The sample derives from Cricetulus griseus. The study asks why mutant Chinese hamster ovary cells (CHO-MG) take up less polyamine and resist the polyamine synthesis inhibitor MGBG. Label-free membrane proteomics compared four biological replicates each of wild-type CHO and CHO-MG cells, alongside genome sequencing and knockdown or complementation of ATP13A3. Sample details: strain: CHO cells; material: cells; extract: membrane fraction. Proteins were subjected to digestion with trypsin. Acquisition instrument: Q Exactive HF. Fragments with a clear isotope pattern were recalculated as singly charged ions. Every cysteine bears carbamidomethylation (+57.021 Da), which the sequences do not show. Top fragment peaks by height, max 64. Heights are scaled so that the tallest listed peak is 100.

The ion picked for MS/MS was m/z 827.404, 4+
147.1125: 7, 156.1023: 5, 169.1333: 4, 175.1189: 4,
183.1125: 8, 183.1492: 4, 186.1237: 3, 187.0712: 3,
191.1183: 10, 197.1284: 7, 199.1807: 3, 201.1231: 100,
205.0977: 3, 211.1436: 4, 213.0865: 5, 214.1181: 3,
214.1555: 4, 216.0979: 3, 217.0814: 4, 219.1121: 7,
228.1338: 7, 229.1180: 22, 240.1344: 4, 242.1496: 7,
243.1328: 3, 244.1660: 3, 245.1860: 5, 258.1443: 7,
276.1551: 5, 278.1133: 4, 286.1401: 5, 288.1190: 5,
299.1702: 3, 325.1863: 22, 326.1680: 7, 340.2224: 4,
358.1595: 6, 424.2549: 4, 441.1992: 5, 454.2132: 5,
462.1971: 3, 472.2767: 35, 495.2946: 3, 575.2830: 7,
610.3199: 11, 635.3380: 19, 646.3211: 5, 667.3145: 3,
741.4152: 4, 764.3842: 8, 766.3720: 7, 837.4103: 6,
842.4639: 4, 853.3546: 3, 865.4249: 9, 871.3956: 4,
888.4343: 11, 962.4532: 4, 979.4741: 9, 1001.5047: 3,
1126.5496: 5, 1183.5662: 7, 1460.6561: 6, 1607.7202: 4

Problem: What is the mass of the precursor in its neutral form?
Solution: Evaluating 4 × (m/z − 1.00728) gives 3305.587 Da.

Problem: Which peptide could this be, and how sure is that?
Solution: AFAGDIANQLATDAVQIFGGYGFNTEYPVEK (0.99)

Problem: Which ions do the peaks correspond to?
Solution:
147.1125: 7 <y1>, 156.1023: 5 <n/a>, 169.1333: 4 <n/a>, 175.1189: 4 <n/a>,
183.1125: 8 <n/a>, 183.1492: 4 <n/a>, 186.1237: 3 <n/a>, 187.0712: 3 <n/a>,
191.1183: 10 <a2>, 197.1284: 7 <n/a>, 199.1807: 3 <n/a>, 201.1231: 100 <n/a>,
205.0977: 3 <n/a>, 211.1436: 4 <n/a>, 213.0865: 5 <n/a>, 214.1181: 3 <n/a>,
214.1555: 4 <n/a>, 216.0979: 3 <n/a>, 217.0814: 4 <n/a>, 219.1121: 7 <b2>,
228.1338: 7 <n/a>, 229.1180: 22 <n/a>, 240.1344: 4 <n/a>, 242.1496: 7 <n/a>,
243.1328: 3 <n/a>, 244.1660: 3 <n/a>, 245.1860: 5 <n/a>, 258.1443: 7 <y2-H2O>,
276.1551: 5 <y2>, 278.1133: 4 <int GGY>, 286.1401: 5 <int GDI>, 288.1190: 5 <int ATD>,
299.1702: 3 <int IAN>, 325.1863: 22 <n/a>, 326.1680: 7 <int PVE>, 340.2224: 4 <n/a>,
358.1595: 6 <n/a>, 424.2549: 4 <n/a>, 441.1992: 5 <n/a>, 454.2132: 5 <n/a>,
462.1971: 3 <b5>, 472.2767: 35 <y4>, 495.2946: 3 <n/a>, 575.2830: 7 <b6>,
610.3199: 11 <n/a>, 635.3380: 19 <y5>, 646.3211: 5 <b7>, 667.3145: 3 <n/a>,
741.4152: 4 <n/a>, 764.3842: 8 <y6>, 766.3720: 7 <n/a>, 837.4103: 6 <n/a>,
842.4639: 4 <n/a>, 853.3546: 3 <n/a>, 865.4249: 9 <y7>, 871.3956: 4 <b9-NH3>,
888.4343: 11 <b9>, 962.4532: 4 <y8-NH3>, 979.4741: 9 <y8>, 1001.5047: 3 <b10>,
1126.5496: 5 <y9>, 1183.5662: 7 <y10>, 1460.6561: 6 <y13>, 1607.7202: 4 <y14>